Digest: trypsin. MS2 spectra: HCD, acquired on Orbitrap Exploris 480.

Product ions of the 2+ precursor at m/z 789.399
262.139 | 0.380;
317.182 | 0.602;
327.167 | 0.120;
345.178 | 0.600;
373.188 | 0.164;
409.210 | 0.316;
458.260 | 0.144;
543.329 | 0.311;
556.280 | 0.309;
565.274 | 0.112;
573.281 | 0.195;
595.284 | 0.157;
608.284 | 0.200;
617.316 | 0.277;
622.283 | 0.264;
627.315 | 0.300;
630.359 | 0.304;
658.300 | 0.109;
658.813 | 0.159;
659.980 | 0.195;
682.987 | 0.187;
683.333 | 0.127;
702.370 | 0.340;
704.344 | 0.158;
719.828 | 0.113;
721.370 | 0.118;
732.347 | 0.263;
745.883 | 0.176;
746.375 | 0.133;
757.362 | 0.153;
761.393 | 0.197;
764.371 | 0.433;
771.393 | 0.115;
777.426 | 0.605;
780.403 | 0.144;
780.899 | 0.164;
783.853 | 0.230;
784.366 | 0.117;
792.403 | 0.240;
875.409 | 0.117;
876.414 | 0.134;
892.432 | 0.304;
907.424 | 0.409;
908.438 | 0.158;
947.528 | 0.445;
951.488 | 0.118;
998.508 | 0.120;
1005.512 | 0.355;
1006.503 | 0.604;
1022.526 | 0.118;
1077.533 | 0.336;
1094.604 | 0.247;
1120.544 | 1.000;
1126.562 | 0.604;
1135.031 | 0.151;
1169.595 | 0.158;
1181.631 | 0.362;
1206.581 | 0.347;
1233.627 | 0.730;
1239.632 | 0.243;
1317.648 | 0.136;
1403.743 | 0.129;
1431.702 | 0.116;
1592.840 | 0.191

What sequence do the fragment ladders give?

Charge 2+ and m/z 789.399 put the neutral mass of the precursor at 1576.783 Da.

y ladder from the C-terminus, baseline water + proton = 19.018:
y2 262.139: +243.121 = possibly D + K, or R + S
y3 409.210: +147.071 = F
y4 556.280: +147.070 = F
y5 627.315: +71.035 = A
y6 764.371: +137.056 = H
y7 892.432: +128.061 = Q
y8 1005.512: +113.080 = L/I
y9 1120.544: +115.032 = D
y10 1233.627: +113.083 = L/I
y12 1403.743: +170.116 = possibly A + V, or G + L/I
Final y -> MH+: 174.05 = a mass that would fit S + S

Reading the b ions from the N-terminus, with a proton (1.007) as the start:
b? 345.178: +344.171 = a gap that this step does not resolve
b? 458.260: +113.082 = L/I
b? 573.281: +115.021 = D
b? 951.488: +378.207 = a gap that this step does not resolve
b? 1022.526: +71.038 = A
b? 1169.595: +147.069 = F
b? 1431.702: +262.107 = possibly D + F
MH+ minus water minus the last b ion: 128.08 = K

Between the cleavages of b 1431.702 and y 262.139, by the precursor mass: 115.04 = D

Together the steps give <174.05><170.116>LDLQHAFFDK, with each open stretch written as its mass. I and L are not distinguished.

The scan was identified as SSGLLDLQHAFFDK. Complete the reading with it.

174.05 Da is SS, whose residues add up to 174.064.
170.116 Da is GL, whose residues add up to 170.106.
Calculated mass 1576.789 Da; observed 1576.783 Da.

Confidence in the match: confident, 99%
Matched peaks: [(262.139, "y2"), (317.182, "a4"), (327.167, "b4-H2O"), (345.178, "b4"), (409.210, "y3"), (458.260, "b5"), (556.280, "y4"), (573.281, "b6"), (617.316, "y10++"), (627.315, "y5"), (702.370, "y12++"), (745.883, "y13++"), (764.371, "y6"), (780.403, "parent-H2O++"), (780.899, "parent-NH3++"), (875.409, "y7-NH3"), (892.432, "y7"), (951.488, "b9"), (1005.512, "y8"), (1022.526, "b10"), (1120.544, "y9"), (1169.595, "b11"), (1233.627, "y10"), (1403.743, "y12"), (1431.702, "b13")]
Another precursor seems to contribute: HVTGEAHPPDYPHQPSNISFGIFSPLTGR, charge 4, m/z 790.39; its peaks: y5 543.329, b6 595.284, y6 630.359, b7 732.347, y7 777.426, y9 947.528, y10 1094.604, y11 1181.631, y15 1592.840